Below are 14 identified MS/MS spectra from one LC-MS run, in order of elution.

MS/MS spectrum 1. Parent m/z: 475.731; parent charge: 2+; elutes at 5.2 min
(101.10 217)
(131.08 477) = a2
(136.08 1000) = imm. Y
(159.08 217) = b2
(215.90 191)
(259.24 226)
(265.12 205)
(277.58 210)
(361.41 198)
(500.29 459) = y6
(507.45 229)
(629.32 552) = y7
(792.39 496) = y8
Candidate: SAYEGGAAPK
Confidence: highly likely, 90%
Alternative assignments: none
Calculated monoisotopic mass: 949.4505 Da
Backbone bonds with an ion: 3 of 9
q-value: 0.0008
From protein: phosphoenolpyruvate--glycerone phosphotransferase (dhaL, A0A4V1GM94)

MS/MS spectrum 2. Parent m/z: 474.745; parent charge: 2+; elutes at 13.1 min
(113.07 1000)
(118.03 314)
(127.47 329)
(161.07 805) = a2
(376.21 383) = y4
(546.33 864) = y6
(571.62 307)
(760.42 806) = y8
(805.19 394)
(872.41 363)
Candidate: GMDVGIGATK
Confidence: highly likely, 90%
Alternative assignments: none
Calculated monoisotopic mass: 947.4746 Da
Backbone bonds with an ion: 3 of 9
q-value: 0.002
From protein: FAD/NAD(P)-binding oxidoreductase (CPZ25_020315, A0A4P9CCV6)

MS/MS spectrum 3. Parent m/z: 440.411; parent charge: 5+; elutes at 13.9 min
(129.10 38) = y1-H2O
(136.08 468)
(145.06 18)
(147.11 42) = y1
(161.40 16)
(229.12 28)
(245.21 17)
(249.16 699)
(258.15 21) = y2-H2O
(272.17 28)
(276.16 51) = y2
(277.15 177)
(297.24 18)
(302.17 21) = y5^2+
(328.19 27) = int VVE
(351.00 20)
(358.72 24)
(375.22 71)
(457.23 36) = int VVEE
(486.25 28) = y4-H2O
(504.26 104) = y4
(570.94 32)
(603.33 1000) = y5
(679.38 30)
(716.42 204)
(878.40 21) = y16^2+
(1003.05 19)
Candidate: KTNVTCISCPLGCQM[+15.9949]VVEEK
Confidence: highly likely, 85%
Alternative assignments: none of these - less likely, 15%
Calculated monoisotopic mass: 2197.0251 Da
Backbone bonds with an ion: 5 of 19
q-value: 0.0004
From protein: DUF1667 domain-containing protein (CPZ25_007865, A0A4V1GLW9)

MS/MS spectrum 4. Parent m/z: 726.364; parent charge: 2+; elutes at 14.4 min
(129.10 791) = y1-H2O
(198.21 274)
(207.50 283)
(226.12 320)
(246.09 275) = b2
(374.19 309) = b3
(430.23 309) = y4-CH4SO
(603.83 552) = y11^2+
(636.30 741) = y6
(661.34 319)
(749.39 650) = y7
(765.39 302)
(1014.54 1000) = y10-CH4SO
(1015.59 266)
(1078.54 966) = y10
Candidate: MNKSELIAAM[+15.9949]AEK
Confidence: highly likely, 90%
Alternative assignments: none
Calculated monoisotopic mass: 1450.7160 Da
Backbone bonds with an ion: 4 of 12
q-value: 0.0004
From protein: HU family DNA-binding protein (CPZ25_009200, A0A4P9C9X5)

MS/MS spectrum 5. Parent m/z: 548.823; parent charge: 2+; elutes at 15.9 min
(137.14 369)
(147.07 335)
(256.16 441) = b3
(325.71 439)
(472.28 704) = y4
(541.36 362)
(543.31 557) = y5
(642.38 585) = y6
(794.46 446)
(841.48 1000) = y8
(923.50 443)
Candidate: AALAQVAPEVK
Confidence: highly likely, 90%
Alternative assignments: none
Calculated monoisotopic mass: 1095.6288 Da
Backbone bonds with an ion: 4 of 10
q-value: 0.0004
From protein: Chorismate synthase (aroC, A0A4P9CB87)

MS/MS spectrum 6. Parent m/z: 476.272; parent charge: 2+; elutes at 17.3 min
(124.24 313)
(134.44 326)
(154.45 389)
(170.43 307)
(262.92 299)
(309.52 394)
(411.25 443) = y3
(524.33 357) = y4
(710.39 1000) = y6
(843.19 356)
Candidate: GAIDAIVHR
Confidence: highly likely, 90%
Alternative assignments: none
Calculated monoisotopic mass: 950.5298 Da
Backbone bonds with an ion: 3 of 8
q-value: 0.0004
From protein: Acetyl-coenzyme A carboxylase carboxyl transferase subunit beta (accD, A0A4P9C3Z4)

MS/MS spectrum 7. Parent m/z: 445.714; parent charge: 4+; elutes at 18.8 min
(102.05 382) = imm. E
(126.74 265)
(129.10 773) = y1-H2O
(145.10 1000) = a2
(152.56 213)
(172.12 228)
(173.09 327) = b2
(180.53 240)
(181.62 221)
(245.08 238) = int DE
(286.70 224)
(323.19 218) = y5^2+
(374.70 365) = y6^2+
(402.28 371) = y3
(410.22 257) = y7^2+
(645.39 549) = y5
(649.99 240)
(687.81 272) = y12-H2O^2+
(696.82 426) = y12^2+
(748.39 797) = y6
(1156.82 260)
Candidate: TASKEEADEACGWVRK
Confidence: highly likely, 90%
Alternative assignments: none
Calculated monoisotopic mass: 1778.8257 Da
Backbone bonds with an ion: 6 of 15
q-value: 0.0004
From protein: Triosephosphate isomerase (tpiA, A0A4P9CB37)

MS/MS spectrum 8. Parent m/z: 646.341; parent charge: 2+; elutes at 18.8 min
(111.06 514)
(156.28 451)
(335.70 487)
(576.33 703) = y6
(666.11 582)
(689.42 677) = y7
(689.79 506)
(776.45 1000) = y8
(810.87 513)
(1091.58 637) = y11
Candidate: EASDLSLTVAGTK
Confidence: highly likely, 90%
Alternative assignments: none
Calculated monoisotopic mass: 1290.6667 Da
Backbone bonds with an ion: 4 of 12
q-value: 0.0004
From protein: Polyribonucleotide nucleotidyltransferase (pnp, A0A4P9C4Q7)

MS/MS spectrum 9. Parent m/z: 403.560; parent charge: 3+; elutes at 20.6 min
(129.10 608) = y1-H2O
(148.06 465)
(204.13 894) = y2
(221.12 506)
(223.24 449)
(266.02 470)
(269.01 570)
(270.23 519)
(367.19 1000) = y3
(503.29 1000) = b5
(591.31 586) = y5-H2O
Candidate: KAFVGPELYGK
Confidence: highly likely, 90%
Alternative assignments: none
Calculated monoisotopic mass: 1207.6601 Da
Backbone bonds with an ion: 3 of 10
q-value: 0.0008
From protein: D-3-phosphoglycerate dehydrogenase (CPZ25_016590, A0A4P9CDB3)

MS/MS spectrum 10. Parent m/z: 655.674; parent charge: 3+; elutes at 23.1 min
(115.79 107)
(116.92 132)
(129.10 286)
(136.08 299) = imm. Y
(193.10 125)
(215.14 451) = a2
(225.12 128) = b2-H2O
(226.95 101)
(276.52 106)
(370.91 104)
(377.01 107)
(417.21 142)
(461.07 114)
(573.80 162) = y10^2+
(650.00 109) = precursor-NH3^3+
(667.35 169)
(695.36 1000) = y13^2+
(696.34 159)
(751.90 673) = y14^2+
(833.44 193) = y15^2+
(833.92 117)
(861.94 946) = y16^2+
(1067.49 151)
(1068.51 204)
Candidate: ELGYLGSVSGRDEDKIAR
Confidence: highly likely, 90%
Alternative assignments: none
Calculated monoisotopic mass: 1963.9963 Da
Backbone bonds with an ion: 5 of 17
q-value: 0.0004
From protein: Flavin reductase (CPZ25_000360, A0A4P9CCW3)

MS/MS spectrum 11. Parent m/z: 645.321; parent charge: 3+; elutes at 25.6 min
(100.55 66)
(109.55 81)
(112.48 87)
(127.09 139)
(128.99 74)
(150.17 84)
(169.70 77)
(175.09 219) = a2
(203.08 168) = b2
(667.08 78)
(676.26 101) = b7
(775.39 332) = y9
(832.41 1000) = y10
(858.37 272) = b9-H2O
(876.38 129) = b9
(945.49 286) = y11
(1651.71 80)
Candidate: AMAESDAVTIIGGGDSAAAVK
Confidence: highly likely, 90%
Alternative assignments: none
Calculated monoisotopic mass: 1932.9463 Da
Backbone bonds with an ion: 6 of 20
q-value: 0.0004
From protein: Phosphoglycerate kinase (pgk, A0A4V1GMC8)

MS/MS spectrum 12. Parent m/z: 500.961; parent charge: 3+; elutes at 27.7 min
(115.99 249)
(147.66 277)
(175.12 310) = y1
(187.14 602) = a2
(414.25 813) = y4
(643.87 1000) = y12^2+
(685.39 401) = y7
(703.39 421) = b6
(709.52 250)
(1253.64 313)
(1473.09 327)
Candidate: TLGRFQLTGIPAAR
Confidence: highly likely, 90%
Alternative assignments: none
Calculated monoisotopic mass: 1499.8572 Da
Backbone bonds with an ion: 5 of 13
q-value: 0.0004
From protein: Chaperone protein DnaK (dnaK, A0A4P9CEY8)

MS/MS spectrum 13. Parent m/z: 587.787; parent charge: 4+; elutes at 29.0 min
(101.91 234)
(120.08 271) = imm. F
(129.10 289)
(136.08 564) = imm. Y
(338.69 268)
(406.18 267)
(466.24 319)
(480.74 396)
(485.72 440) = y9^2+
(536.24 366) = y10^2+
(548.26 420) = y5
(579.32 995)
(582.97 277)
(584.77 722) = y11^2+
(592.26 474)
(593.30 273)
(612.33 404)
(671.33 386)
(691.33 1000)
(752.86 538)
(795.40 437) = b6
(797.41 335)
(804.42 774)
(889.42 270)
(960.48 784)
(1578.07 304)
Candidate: KYNLEFISANPTGPMHMGNAR
Confidence: highly likely, 90%
Alternative assignments: none
Calculated monoisotopic mass: 2347.1202 Da
Backbone bonds with an ion: 5 of 20
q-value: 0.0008
From protein: Arginine--tRNA ligase (argS, A0A4P9CDE5)

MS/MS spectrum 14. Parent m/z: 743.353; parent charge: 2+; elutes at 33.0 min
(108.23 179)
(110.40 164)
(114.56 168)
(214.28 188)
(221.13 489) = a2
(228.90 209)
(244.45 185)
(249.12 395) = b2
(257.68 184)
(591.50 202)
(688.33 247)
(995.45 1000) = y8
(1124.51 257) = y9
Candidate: TFIEPDFAEFNR
Confidence: highly likely, 90%
Alternative assignments: none
Calculated monoisotopic mass: 1484.6936 Da
Backbone bonds with an ion: 3 of 11
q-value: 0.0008
From protein: 2,3-bisphosphoglycerate-independent phosphoglycerate mutase (gpmI, A0A4P9CB31)

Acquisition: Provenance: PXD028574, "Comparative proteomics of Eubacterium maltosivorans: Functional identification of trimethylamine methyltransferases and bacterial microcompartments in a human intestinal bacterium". Species of origin: Eubacterium maltosivorans. Eubacterium maltosivorans, a human gut bacterium, was grown on different quaternary amines (carnitine, choline, betaine) and a further condition to identify proteins such as trimethylamine methyltransferases and bacterial microcompartment proteins involved in their degradation. Each condition was done in two biological replicates and analysed by shotgun proteomics. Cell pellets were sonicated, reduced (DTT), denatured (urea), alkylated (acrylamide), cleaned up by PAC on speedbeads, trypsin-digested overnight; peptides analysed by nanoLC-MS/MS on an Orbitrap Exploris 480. The sample: material: cells; medium: basal medium with 2.5 g/L peptone and 2.5 g/L yeast extract; time: late exponential phase. The peptides come from proteins digested with trypsin. Fragmentation by HCD; spectra measured on Orbitrap Exploris 480.